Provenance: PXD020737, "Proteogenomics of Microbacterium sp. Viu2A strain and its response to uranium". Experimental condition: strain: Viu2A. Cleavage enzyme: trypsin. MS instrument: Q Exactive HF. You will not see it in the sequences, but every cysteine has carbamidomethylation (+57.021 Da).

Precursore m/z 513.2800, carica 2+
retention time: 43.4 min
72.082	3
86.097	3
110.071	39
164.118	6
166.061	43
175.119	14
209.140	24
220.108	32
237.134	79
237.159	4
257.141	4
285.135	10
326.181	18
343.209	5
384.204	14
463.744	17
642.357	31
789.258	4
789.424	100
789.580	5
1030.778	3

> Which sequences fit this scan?
VHFEGLPAR 0.99

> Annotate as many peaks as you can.
y7 at 789.424, b2 at 237.134, Imm-H at 110.071, y6 at 642.357, a2 at 209.140, y3-NH3 at 326.181, y8^2 at 463.744, b3 at 384.204, y1 at 175.119, HF internal at 285.135, y3 at 343.209, HF-CO internal at 257.141, Imm-L/I at 86.097, Imm-V at 72.082

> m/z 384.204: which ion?
It is b3 at m/z 384.204: the first 3 residues (VHF), charge 1+.

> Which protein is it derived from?
Urocanate hydratase (hutU, A0A2T7W1M6, Microbacterium testaceum), residues 408 to 416 (shared; other genes: 1).

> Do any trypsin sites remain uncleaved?
No site was missed.

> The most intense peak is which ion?
Ion: y7. m/z: 789.424. Corresponds to the last 7 residues (FEGLPAR), charge 1+.